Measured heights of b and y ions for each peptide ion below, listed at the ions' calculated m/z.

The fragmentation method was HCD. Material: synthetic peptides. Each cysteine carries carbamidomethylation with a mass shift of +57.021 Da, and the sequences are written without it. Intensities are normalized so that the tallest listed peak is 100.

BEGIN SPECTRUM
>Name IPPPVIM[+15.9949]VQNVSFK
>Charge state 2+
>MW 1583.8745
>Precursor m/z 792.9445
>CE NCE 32
147.113(10%) "y1"
211.144(36%) "b2"
294.181(15%) "y2"
308.197(4%) "b3"
381.213(13%) "y3"
480.282(3%) "y4"
504.318(5%) "b5"
541.289(2%) "y9 2+"
594.325(4%) "y5"
617.402(1%) "b6"
639.350(21%) "y11 2+"
687.876(100%) "y12 2+"
722.383(7%) "y6"
736.403(89%) "y13 2+"
821.452(6%) "y7"
968.487(6%) "y8"
1081.571(11%) "y9"
1105.607(1%) "b10"
1180.639(3%) "y10"
1277.692(20%) "y11"
1374.745(48%) "y12"
END SPECTRUM

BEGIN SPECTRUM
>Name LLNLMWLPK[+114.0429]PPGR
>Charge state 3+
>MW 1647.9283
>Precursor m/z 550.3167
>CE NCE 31
175.119(5%) "y1"
213.627(10%) "y4 2+"
227.175(12%) "b2"
329.193(6%) "y3"
341.218(13%) "b3"
383.222(89%) "y6 2+"
426.246(59%) "y4"
439.764(10%) "y7 2+"
454.302(4%) "b4"
585.343(6%) "b5"
668.384(7%) "y5"
765.437(100%) "y6"
771.422(12%) "b6"
878.521(15%) "y7"
884.506(4%) "b7"
1064.600(10%) "y8"
END SPECTRUM

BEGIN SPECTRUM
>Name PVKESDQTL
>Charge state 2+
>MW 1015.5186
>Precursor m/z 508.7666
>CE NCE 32
132.102(75%) "y1"
197.128(73%) "b2"
233.150(100%) "y2"
325.223(19%) "b3"
328.666(20%) "b6 2+"
392.695(19%) "b7 2+"
443.219(23%) "b8 2+"
454.266(26%) "b4"
541.298(22%) "b5"
656.325(44%) "b6"
784.384(56%) "b7"
820.405(59%) "y7"
885.431(25%) "b8"
919.473(22%) "y8"
END SPECTRUM

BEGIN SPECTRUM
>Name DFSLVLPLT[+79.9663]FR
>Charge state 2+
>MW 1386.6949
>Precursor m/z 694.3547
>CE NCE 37
175.119(54%) "y1"
263.103(94%) "b2"
322.187(90%) "y2"
350.135(100%) "b3"
357.173(14%) "y5 2+"
463.219(28%) "b4"
562.287(8%) "b5"
713.338(49%) "y5"
826.422(25%) "y6"
925.491(14%) "y7"
1038.575(8%) "y8"
1125.607(7%) "y9"
END SPECTRUM

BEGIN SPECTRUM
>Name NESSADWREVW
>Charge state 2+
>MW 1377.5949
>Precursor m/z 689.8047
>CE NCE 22
205.097(58%) "y1"
244.093(79%) "b2"
304.166(9%) "y2"
331.125(15%) "b3"
418.157(5%) "b4"
433.208(2%) "y3"
473.704(2%) "b8 2+"
489.194(4%) "b5"
538.226(27%) "b9 2+"
568.262(4%) "y9 2+"
587.760(47%) "b10 2+"
589.309(13%) "y4"
604.221(8%) "b6"
632.783(6%) "y10 2+"
775.389(24%) "y5"
790.300(5%) "b7"
890.416(35%) "y6"
946.401(7%) "b8"
961.453(26%) "y7"
1048.485(45%) "y8"
1075.444(19%) "b9"
1135.517(100%) "y9"
1174.512(71%) "b10"
END SPECTRUM

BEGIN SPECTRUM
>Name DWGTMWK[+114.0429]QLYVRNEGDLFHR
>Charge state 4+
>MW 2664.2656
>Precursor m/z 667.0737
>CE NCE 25
175.119(3%) "y1"
286.669(3%) "y4 2+"
302.114(25%) "b2"
312.178(3%) "y2"
359.135(3%) "b3"
459.246(4%) "y3"
460.183(4%) "b4"
506.932(2%) "y12 3+"
572.286(5%) "y9 2+"
574.253(2%) "b8 2+"
621.821(10%) "y10 2+"
630.331(5%) "y14 3+"
630.795(4%) "b9 2+"
687.357(3%) "y5"
692.357(19%) "y15 3+"
703.352(35%) "y11 2+"
736.037(16%) "y16 3+"
744.379(4%) "y6"
759.894(19%) "y12 2+"
769.720(11%) "y17 3+"
777.302(3%) "b6"
788.727(100%) "y18 3+"
823.924(23%) "y13 2+"
944.992(6%) "y14 2+"
1038.032(5%) "y15 2+"
1047.479(3%) "b16 2+"
END SPECTRUM

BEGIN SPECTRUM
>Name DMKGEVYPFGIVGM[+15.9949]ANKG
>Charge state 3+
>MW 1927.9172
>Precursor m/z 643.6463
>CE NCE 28
204.134(7%) "y2"
318.177(8%) "y3"
330.655(2%) "b6 2+"
346.673(19%) "y7 2+"
375.170(4%) "b3"
389.214(9%) "y4"
403.215(3%) "y8 2+"
412.186(9%) "b7 2+"
431.726(2%) "y9 2+"
460.713(22%) "b8 2+"
534.247(5%) "b9 2+"
536.250(9%) "y5"
553.787(66%) "y11 2+"
561.234(6%) "b5"
562.758(26%) "b10 2+"
593.271(80%) "y6"
619.300(10%) "b11 2+"
635.318(14%) "y12 2+"
660.302(44%) "b6"
668.834(2%) "b12 2+"
692.340(70%) "y7"
697.345(2%) "b13 2+"
805.424(11%) "y8"
823.365(100%) "b7"
862.445(55%) "y9"
1009.514(17%) "y10"
1067.487(7%) "b9"
1106.566(12%) "y11"
1124.508(36%) "b10"
1237.592(13%) "b11"
END SPECTRUM